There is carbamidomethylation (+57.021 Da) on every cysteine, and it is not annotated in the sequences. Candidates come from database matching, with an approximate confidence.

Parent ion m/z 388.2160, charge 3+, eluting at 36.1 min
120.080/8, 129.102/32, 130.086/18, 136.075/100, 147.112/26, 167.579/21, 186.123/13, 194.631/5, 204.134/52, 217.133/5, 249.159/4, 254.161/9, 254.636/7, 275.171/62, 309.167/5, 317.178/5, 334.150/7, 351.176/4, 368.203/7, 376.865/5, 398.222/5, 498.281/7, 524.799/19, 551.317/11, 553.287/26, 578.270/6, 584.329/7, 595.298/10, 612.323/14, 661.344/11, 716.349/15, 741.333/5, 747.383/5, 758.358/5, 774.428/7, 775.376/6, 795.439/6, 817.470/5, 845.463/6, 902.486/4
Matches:
- NPRPFYLAGK [0.99]
Mods: none; Molecular formula: C55H83N15O13; Calculated monoisotopic mass: 1161.6295 Da; Mass error: -2.8 ppm; Matched intensity: 76%; Cleavages seen: 7 of 9; Observed mass: 1161.626 Da; Residues the ladder does not order: P2-R3, P4-F5
Ions assigned:
y1 +K 147.112
y2 +G 204.134
y3 +A 275.171
y4²⁺ +L 194.631
y5 +Y 551.317
y7 +PF 795.439
y7²⁺ 398.222
y9²⁺ +PR 524.799
b3 +NPR 368.203
b5 +PF 612.323
y1-H2O 129.102
y1-NH3 130.086
y2-H2O 186.123
b3-NH3 351.176
b5-NH3 595.298
b6-NH3 758.358
a5 584.329
internal PR 254.161
internal PRPF 498.281
internal PRPFY 661.344
internal PRPFYL 774.428
imm. F 120.080
imm. Y 136.075

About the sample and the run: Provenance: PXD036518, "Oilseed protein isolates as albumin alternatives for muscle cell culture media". The sample: organism: Brassica napus; material: rapeseed protein isolate; extract: alkaline extraction, acid precipitation, soluble at pH 7.2, ultrafiltration 3 kDa. The digesting enzyme was trypsin. The measurements used Orbitrap Exploris 480 as the mass spectrometer and HCD for fragmentation.